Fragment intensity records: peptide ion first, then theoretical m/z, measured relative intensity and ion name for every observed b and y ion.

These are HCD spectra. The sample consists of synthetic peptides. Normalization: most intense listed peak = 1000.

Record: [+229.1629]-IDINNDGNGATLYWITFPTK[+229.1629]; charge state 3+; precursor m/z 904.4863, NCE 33
343.254; 28 = b1
376.276; 194 = y1
458.281; 28 = b2
477.323; 83 = y2
571.365; 56 = b3
574.376; 1000 = y3
685.408; 56 = b4
721.445; 278 = y4
799.451; 28 = b5
822.492; 333 = y5
914.478; 83 = b6
935.576; 139 = y6
971.500; 56 = b7
1085.542; 56 = b8
1121.656; 111 = y7
1213.601; 56 = b10
1284.719; 56 = y8
1314.649; 56 = b11
1427.733; 83 = b12
1590.796; 56 = b13

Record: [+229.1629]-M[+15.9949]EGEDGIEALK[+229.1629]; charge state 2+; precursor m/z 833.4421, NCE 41
376.276; 1000 = y1
377.206; 70 = b1
489.360; 440 = y2
506.248; 40 = b2
560.397; 530 = y3
645.343; 60 = y10++
689.440; 350 = y4
692.312; 10 = b4
802.524; 70 = y5
807.339; 40 = b5
859.545; 470 = y6
864.361; 50 = b6
974.572; 110 = y7
977.445; 20 = b7
1103.615; 30 = y8
1106.487; 20 = b8
1160.636; 110 = y9
1289.679; 70 = y10

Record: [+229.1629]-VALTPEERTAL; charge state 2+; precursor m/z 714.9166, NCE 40
132.102; 70 = y1
203.139; 90 = y2
304.187; 30 = y3
329.239; 1000 = b1
400.276; 980 = b2
460.288; 370 = y4
513.360; 780 = b3
563.327; 220 = b8++
589.330; 590 = y5
613.851; 50 = b9++
614.407; 960 = b4
718.373; 20 = y6
815.426; 320 = y7
840.503; 220 = b6
916.473; 160 = y8
969.545; 100 = b7
1029.557; 150 = y9
1100.595; 380 = y10
1226.694; 30 = b9